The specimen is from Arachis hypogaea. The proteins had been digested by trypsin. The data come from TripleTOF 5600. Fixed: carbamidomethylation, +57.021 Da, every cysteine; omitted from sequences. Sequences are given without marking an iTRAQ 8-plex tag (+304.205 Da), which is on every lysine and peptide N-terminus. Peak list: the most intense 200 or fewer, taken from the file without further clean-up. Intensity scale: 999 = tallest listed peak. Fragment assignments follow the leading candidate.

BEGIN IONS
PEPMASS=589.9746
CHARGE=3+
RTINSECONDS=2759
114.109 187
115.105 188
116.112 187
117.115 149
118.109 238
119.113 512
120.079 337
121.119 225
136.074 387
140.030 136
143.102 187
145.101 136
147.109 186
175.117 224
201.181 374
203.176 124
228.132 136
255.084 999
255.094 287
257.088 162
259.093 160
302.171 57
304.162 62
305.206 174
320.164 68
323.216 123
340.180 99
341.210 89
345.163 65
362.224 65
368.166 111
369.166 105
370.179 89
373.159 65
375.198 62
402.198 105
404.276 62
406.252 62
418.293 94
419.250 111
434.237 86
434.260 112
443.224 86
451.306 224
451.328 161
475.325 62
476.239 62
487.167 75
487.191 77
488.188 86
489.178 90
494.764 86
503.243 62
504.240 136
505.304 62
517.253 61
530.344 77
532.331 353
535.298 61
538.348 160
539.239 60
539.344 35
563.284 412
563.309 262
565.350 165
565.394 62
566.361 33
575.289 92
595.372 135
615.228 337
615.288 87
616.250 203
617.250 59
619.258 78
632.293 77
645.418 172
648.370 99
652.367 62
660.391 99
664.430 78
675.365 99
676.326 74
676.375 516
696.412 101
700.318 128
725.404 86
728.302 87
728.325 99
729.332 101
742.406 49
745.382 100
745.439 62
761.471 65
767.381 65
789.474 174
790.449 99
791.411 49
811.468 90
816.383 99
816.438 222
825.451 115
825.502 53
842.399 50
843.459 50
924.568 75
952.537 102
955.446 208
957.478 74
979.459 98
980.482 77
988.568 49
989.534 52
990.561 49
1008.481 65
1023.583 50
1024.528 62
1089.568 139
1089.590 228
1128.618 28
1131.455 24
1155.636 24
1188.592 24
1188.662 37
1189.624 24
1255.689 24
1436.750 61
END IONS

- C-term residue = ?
  Arginine, i.e. R.

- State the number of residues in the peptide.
  12 residues long.

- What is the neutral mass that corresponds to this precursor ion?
  Neutral mass = 3 × (m/z − 1.00728) = 1766.902 Da.

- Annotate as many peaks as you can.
  175.117	y1
304.162	y2
375.198	y3
504.240	y4
632.293	y5
745.382	y6
816.438	y7
979.459	y8
434.260	b1
563.309	b2
676.375	b3
789.474	b4
952.537	b5
1023.583	b6
615.288	y5-NH3
1188.592	y10-NH3
406.252	a1
535.298	a2
648.370	a3
761.471	a4
136.074	imm. Y
114.109	tag reporter
115.105	tag reporter
116.112	tag reporter
117.115	tag reporter
118.109	tag reporter
119.113	tag reporter
121.119	tag reporter

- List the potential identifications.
  - EELLYALQEAER (secure)

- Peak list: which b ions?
  b1, b2, b3, b4, b5 and b6.

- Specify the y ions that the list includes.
  y1, y2, y3, y4, y5, y6, y7 and y8.